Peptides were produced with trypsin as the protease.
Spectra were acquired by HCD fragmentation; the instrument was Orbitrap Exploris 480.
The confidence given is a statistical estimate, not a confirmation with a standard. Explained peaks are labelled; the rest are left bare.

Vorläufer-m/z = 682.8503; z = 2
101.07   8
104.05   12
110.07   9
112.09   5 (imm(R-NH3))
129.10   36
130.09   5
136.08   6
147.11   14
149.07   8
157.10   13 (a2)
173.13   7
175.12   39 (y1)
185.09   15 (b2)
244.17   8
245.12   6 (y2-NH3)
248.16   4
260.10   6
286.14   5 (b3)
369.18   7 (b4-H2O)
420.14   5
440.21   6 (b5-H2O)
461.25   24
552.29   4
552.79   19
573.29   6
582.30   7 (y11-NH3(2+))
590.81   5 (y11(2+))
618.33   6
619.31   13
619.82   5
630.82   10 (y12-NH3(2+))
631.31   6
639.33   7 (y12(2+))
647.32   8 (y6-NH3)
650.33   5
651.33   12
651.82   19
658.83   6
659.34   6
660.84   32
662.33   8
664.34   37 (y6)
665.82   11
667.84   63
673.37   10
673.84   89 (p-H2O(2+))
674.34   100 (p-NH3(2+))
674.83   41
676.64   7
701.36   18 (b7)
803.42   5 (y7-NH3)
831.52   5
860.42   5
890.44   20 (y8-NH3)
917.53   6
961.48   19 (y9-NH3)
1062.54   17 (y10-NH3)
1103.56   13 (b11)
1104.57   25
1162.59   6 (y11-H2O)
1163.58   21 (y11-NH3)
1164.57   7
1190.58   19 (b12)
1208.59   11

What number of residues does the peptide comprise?
Length: 13 residues.

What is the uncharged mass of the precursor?
From (m/z − 1.00728) × 2 we get 1363.686 Da.

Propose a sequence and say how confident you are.
SPTTASRPFSASR - 0.99

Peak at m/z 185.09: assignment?
Ion b2 is the peak at m/z 185.09: the first 2 residues (SP), charge 1+.

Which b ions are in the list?
b2, b3, b7, b11 and b12.